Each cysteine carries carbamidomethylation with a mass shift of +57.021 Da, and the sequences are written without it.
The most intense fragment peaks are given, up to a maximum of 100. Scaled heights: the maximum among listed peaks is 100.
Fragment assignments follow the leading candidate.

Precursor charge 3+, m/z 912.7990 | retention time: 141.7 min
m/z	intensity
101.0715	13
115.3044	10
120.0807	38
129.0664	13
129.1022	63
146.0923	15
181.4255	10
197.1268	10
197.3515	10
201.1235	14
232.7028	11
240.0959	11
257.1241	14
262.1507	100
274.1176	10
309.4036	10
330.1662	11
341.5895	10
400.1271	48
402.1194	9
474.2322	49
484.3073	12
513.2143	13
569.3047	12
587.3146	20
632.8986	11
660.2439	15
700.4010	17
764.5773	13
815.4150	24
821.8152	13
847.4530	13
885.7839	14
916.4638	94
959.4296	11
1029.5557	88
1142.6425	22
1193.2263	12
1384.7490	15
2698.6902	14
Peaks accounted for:
262.1507: y2 +SR
474.2322: y4 +PD
587.3146: y5 +L
700.4010: y6 +L
815.4150: y7 +D
916.4638: y8 +T
1029.5557: y9 +I
1142.6425: y10 +L
1384.7490: y12 +EL
257.1241: b2 +QQ
569.3047: y5-H2O
240.0959: b2-NH3
400.1271: b3-NH3
513.2143: b4-NH3
660.2439: b5-NH3
101.0715: a1
330.1662: int(LDT)
120.0807: Imm-F
Candidates, best first:
- QQCLM[Oxidation]ALDTFKELLITDLLPDSR | 0.90
Elemental formula: C119H198N30O39S2
Calculated monoisotopic mass: 2735.3874 Da
Precursor error: -4.5 ppm
Share of listed intensity explained: 66%
From protein: CCAAT/enhancer-binding protein zeta (Cebpz, P53569)
Protein positions: 280-302
Measured neutral mass: 2735.375 Da

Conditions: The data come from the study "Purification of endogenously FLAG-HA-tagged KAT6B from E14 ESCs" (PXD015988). Origin (species): Mus musculus. Recorded for this sample: strain: E14 embryonic stem cells; material: nuclear extract; genotype: endogenous N-terminal FLAG-HA-tagged Kat6b; treatment: FLAG affinity purification, bait KAT6B; extract: anti-FLAG pull-down eluate, in-gel trypsin digest. Protein digestion was performed with trypsin. Mass spectrometer Orbitrap Fusion Lumos, fragmentation HCD.